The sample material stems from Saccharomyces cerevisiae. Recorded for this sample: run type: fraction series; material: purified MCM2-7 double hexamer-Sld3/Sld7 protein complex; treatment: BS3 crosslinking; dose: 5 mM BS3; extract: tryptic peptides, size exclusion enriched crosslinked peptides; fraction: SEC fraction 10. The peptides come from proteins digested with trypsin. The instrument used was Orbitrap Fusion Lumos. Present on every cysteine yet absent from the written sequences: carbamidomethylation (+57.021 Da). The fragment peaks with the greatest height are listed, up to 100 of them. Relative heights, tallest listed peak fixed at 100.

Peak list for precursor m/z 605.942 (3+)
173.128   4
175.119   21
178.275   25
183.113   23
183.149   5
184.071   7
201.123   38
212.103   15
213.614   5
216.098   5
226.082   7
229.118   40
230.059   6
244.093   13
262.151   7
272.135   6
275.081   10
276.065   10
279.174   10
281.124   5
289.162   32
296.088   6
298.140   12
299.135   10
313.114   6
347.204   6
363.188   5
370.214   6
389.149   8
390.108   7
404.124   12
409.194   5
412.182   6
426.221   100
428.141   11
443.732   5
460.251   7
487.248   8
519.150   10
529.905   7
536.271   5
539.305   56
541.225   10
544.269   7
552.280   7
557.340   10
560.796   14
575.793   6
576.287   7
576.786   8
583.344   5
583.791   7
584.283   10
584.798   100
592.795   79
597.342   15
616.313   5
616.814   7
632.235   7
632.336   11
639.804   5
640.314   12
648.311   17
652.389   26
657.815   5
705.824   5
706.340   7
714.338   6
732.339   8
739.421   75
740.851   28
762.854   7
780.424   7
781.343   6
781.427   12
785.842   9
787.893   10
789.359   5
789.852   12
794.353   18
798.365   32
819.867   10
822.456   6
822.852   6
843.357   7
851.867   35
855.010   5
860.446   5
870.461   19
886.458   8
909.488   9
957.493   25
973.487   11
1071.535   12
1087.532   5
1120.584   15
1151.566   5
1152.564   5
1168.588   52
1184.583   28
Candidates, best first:
1. IDCNEPNSM(ox)SLIHNR [99%]
Modifications: oxidation on M9
Intensity explained: 58%
Species: Saccharomyces cerevisiae
Observed mass: 1814.804 Da
Order not fixed by the main ion series: N4-E5
Assigned peaks: {"y1": 175.119, "a2": 201.123, "internal PN": 212.103, "y3++": 213.614, "internal NE-CO": 216.098, "internal NE-H2O": 226.082, "b2": 229.118, "internal NE": 244.093, "y2-NH3": 272.135, "internal CN": 275.081, "internal DC": 276.065, "internal PNS-H2O": 281.124, "y2": 289.162, "internal PNS": 299.135, "y6++": 370.214, "b3": 389.149, "internal DCN": 390.108, "internal CNE": 404.124, "y3-NH3": 409.194, "y3": 426.221, "y7++": 443.732, "y8++": 487.248, "internal DCNE": 519.150, "y13+++": 529.905, "y4": 539.305, "y9++": 544.269, "y10-CH4SO++": 560.796, "y10-H2O++": 583.791, "y10-NH3++": 584.283, "y10++": 592.795, "b5": 632.235, "y11-H2O++": 648.311, "y5": 652.389, "y12-NH3++": 705.824, "y12++": 714.338, "y6": 739.421, "y13-NH3++": 785.842, "y13++": 794.353, "y14-CH4SO++": 819.867, "y7-CH4SO": 822.456, "y14-NH3++": 843.357, "y14++": 851.867, "y7": 886.458, "y8-CH4SO": 909.488, "y8": 973.487, "y9": 1087.532, "y10-CH4SO": 1120.584, "y10": 1184.583}